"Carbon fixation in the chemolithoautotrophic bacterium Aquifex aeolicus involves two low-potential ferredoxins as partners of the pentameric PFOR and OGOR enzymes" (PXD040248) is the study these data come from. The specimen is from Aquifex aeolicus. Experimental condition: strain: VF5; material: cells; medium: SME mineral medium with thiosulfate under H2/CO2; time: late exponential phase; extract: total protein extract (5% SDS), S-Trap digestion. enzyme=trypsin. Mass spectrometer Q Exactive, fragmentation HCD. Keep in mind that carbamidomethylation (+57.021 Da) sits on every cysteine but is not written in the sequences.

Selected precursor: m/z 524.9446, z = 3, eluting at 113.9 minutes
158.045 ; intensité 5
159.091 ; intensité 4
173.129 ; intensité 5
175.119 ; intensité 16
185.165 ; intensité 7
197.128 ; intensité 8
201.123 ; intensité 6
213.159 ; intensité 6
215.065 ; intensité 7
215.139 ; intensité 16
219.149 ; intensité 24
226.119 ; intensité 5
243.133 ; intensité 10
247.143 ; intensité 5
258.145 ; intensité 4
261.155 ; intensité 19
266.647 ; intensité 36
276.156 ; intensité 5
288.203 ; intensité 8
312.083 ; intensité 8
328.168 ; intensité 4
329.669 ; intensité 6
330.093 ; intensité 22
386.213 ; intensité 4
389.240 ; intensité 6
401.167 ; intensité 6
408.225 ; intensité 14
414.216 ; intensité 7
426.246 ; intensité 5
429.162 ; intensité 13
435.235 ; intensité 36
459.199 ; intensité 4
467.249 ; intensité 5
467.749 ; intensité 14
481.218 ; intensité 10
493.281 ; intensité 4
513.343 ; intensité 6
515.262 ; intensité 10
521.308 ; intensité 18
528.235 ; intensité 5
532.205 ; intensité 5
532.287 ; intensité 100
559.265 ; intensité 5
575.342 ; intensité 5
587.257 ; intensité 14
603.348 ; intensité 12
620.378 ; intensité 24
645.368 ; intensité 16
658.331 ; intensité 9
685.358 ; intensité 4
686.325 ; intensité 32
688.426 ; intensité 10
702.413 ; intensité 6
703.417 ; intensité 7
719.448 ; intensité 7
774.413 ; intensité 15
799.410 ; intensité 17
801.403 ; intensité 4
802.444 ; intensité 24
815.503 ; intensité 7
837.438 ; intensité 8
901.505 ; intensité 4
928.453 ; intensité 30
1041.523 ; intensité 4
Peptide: GASSHFVIELPPYR 99%
Modifications: none | Precursor error: +1.5 ppm | Share of listed intensity explained: 53% | Backbone bonds with an ion: 7 of 13 | Protein match: Ferrous iron transport protein B (feoB, O67296) | Protein's organism: Aquifex aeolicus | Precursor neutral mass: 1571.812 Da | Order not shown by the fragments: G1-F6, P12-Y13
Annotation: y1 at 175.119 | y3 at 435.235 | y4 at 532.287 | y4^2 at 266.647 | y5 at 645.368 | y6 at 774.413 | b6 at 587.257 | b7 at 686.325 | b8 at 799.410 | b9 at 928.453 | y4-17 at 515.262 | a6 at 559.265 | a7 at 658.331 | VI-28 internal at 185.165 | VI internal at 213.159 | IE-28 internal at 215.139 | FV-28 internal at 219.149 | IE internal at 243.133 | FV internal at 247.143 | SSHF internal at 459.199